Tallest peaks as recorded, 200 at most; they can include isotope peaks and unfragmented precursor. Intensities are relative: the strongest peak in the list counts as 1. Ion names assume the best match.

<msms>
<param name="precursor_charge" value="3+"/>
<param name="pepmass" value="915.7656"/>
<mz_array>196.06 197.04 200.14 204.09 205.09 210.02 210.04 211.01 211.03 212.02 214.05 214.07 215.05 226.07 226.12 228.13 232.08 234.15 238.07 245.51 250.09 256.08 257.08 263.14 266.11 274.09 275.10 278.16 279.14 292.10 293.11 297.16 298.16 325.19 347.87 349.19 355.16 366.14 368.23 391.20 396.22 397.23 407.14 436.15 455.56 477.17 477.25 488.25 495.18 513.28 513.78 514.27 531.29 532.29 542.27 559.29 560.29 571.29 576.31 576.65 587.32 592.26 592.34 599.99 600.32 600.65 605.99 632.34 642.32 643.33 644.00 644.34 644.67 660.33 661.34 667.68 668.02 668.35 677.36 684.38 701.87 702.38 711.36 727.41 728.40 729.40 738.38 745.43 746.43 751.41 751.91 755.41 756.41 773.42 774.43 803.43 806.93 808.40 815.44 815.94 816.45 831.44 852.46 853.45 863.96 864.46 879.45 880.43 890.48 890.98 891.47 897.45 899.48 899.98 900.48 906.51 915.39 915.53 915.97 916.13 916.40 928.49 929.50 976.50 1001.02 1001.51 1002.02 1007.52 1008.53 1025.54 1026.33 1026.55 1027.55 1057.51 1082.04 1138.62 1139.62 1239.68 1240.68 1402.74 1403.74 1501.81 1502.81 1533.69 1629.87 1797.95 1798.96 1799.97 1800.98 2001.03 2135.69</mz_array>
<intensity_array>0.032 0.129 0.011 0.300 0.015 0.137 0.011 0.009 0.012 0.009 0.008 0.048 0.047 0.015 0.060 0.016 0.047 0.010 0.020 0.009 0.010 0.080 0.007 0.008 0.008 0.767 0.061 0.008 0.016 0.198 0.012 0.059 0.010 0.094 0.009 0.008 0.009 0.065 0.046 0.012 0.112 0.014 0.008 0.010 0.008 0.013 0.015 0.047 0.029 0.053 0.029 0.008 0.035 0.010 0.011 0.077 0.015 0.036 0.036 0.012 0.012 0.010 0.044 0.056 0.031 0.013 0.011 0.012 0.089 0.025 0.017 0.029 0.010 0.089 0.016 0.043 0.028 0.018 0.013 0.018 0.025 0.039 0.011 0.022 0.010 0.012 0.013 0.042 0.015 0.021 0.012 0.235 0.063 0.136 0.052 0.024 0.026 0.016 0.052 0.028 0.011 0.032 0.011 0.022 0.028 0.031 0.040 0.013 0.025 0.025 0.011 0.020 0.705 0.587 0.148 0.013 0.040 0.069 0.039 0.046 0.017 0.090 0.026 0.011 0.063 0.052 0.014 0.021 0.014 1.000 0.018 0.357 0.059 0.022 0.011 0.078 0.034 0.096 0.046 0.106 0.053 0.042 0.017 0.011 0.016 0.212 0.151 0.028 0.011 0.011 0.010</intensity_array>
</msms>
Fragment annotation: 200.14 y2-H2O, 204.09 HexNAc, 205.09 HexNAc isotope, 226.12 internal PQ, 228.13 internal QV, 263.14 internal VY, 274.09 NeuAc-H2O, 275.10 NeuAc-H2O isotope, 279.14 b3-H2O, 292.10 NeuAc, 293.11 NeuAc isotope, 297.16 b3, 298.16 b3 isotope, 325.19 internal PQV, 366.14 HexHexNAc, 368.23 a4, 391.20 internal QVY, 396.22 b4, 397.23 b4 isotope, 477.25 y4, 488.25 internal PQVY, 513.28 y9 2+, 513.78 y9 2+ isotope, 531.29 a5, 532.29 a5 isotope, 559.29 b5, 560.29 b5 isotope, 576.31 y15 3+, 576.65 y15 3+ isotope, 599.99 Y0 3+, 600.32 Y0 3+ isotope, 632.34 a6, 642.32 b6-H2O, 643.33 b6-H2O isotope, 660.33 b6, 661.34 b6 isotope, 667.68 Y1 3+, 677.36 internal PPPKEQ, 701.87 y12 2+, 702.38 y12 2+ isotope, 745.43 a7, 746.43 a7 isotope, 751.41 y13 2+, 751.91 y13 2+ isotope, 755.41 b7-H2O, 756.41 b7-H2O isotope, 773.42 b7, 774.43 b7 isotope, 806.93 y14-NH3 2+, 815.44 y14 2+, 815.94 y14 2+ isotope, 816.45 y14 2+ 2nd isotope, 831.44 y7, 852.46 b8-H2O, 853.45 b8-NH3, 863.96 y15 2+, 864.46 y15 2+ isotope, 899.48 Y0 2+, 899.98 Y0 2+ isotope, 900.48 Y0 2+ 2nd isotope, 928.49 y8, 929.50 y8 isotope, 1001.02 Y1 2+, 1007.52 y9-H2O, 1008.53 y9-H2O isotope, 1025.54 y9, 1026.55 y9 isotope, 1027.55 y9 2nd isotope, 1138.62 y10, 1139.62 y10 isotope, 1239.68 y11, 1240.68 y11 isotope, 1402.74 y12, 1403.74 y12 isotope, 1501.81 y13, 1502.81 y13 isotope, 1629.87 y14, 1797.95 Y0, 1798.96 Y0 isotope, 1799.97 Y0 2nd isotope, 1800.98 Y0 3rd isotope, 2001.03 Y1
Sequences that fit:
1. APQVYT[+947.3230]IPPPKEQMAK | highly likely
Mods: O-linked sugar of composition HexNAc1Hex1NeuAc2 on T6; Formula: C118H189N23O49S; Error: +0.9 ppm; Bonds covered: 10 of 15; Neutral mass: 2744.275 Da

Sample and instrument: The sample was taken from Arabidopsis thaliana. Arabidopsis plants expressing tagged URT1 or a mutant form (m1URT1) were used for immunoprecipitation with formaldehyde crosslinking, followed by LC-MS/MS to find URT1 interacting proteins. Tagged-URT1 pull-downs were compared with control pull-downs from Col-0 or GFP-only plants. The sample was digested using trypsin.